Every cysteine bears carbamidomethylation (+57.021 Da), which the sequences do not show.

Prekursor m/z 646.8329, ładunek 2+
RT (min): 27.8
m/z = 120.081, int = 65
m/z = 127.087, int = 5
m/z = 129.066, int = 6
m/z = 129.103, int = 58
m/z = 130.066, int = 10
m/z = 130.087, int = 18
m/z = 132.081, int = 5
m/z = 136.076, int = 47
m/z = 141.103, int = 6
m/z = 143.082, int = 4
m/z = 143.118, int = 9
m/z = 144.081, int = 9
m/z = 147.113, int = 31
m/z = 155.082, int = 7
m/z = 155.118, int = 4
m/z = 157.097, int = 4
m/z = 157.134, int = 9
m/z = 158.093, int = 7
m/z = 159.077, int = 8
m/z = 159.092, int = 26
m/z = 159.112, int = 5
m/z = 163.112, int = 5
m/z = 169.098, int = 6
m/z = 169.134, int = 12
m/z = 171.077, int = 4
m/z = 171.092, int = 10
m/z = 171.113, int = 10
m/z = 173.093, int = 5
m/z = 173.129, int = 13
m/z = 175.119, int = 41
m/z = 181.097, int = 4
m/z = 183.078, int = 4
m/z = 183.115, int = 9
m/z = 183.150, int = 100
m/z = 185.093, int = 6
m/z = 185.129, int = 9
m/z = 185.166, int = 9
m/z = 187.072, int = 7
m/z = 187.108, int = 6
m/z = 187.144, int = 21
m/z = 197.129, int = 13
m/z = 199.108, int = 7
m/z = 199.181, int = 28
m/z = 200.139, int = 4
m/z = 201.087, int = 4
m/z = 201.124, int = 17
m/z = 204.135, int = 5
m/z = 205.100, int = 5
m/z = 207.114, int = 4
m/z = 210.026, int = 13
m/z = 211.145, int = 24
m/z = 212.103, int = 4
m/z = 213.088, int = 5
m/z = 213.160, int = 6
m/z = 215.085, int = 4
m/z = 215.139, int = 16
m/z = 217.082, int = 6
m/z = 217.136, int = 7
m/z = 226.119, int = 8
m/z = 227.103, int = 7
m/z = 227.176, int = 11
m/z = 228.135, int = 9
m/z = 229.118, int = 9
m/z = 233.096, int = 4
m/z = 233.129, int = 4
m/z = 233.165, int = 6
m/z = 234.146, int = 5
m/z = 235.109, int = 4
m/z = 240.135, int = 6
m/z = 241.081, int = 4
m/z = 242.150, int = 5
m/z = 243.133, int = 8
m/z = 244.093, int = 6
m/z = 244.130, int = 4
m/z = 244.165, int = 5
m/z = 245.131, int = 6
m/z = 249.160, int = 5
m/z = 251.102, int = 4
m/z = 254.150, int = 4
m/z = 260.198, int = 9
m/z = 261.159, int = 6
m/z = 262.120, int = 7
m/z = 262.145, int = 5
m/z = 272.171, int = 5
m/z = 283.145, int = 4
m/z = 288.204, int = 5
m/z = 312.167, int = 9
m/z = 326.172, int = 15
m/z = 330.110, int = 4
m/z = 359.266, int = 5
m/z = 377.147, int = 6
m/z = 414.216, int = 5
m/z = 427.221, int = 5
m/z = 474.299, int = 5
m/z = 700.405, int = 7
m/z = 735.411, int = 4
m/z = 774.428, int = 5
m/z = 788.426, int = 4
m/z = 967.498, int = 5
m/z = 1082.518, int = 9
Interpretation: (+26)-ALDTMNFDVIK (confidence 0.85)
Mods: an acetaldehyde adduct on the N-terminus
Calculated mass: 1291.6482 Da
Precursor error: +2.3 ppm
Share of listed intensity explained: 34%
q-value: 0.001
Order not fixed by the main ion series: A1-L2, N6-F7
Assignments: Imm-F 120.081, y(1)-H2O 129.103, y(1)-NH3 130.087, y(1) 147.113, a(2) 183.150, b(2) 211.145, y(2) 260.198, b(3) 326.172, y(3) 359.266, NFD internal 377.147, b(4) 427.221, y(4) 474.299, y(6) 735.411, y(8) 967.498, y(9) 1082.518

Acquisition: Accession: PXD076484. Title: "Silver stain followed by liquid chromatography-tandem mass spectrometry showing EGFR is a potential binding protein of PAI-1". Derived from Homo sapiens. Sample conditions: strain: Panc-1; material: pancreatic ductal adenocarcinoma cells; treatment: pull-down with bait Flag-PAI-1; extract: anti-Flag immunoprecipitate. Proteins were subjected to digestion with trypsin. Instrument used: Q Exactive Plus. Fragmentation used: HCD.